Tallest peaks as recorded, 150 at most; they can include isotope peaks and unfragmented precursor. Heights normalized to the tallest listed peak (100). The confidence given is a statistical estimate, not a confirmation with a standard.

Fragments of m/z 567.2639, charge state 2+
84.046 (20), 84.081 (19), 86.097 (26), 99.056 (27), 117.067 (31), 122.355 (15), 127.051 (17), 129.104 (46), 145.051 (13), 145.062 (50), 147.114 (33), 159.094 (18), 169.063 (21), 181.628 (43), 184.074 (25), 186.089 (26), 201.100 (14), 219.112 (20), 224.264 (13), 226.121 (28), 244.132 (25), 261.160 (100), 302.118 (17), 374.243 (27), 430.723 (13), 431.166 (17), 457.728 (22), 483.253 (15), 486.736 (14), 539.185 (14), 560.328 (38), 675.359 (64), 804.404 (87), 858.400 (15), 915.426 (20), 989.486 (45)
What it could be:
  GSGQEDWLNK - 0.99
Modified residues: none
Formula: C48H72N14O18
Monoisotopic mass: 1132.5149 Da
Error: -1.5 ppm
Cleavage: one end was not made by the enzyme
Fragment assignments: 147.114 -> y1 | 261.160 -> y2 | 374.243 -> y3 | 560.328 -> y4 | 675.359 -> y5 | 804.404 -> y6 | 989.486 -> y8 | 145.062 -> b2 | 129.104 -> y1-18 | 244.132 -> y2-17 | 915.426 -> y7-17 | 457.728 -> y7-18^2+ | 486.736 -> y8-17^2+ | 127.051 -> b2-18 | 184.074 -> b3-18 | 117.067 -> a2 | 186.089 -> internal GQ | 302.118 -> internal DW | 431.166 -> internal EDW | 84.046 -> E-18 immonium | 84.081 -> K-17 immonium | 86.097 -> L/I immonium | 159.094 -> W immonium

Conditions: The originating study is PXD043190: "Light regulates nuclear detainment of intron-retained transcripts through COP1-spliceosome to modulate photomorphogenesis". Sampled organism(s): Arabidopsis thaliana. Sample conditions: genotype: DCS1 overexpression (YFP tag); treatment: immunoprecipitation bait DCS1 (YFP tag). The protein sample was treated with trypsin for digestion. Spectra from Orbitrap Fusion, fragmentation method HCD.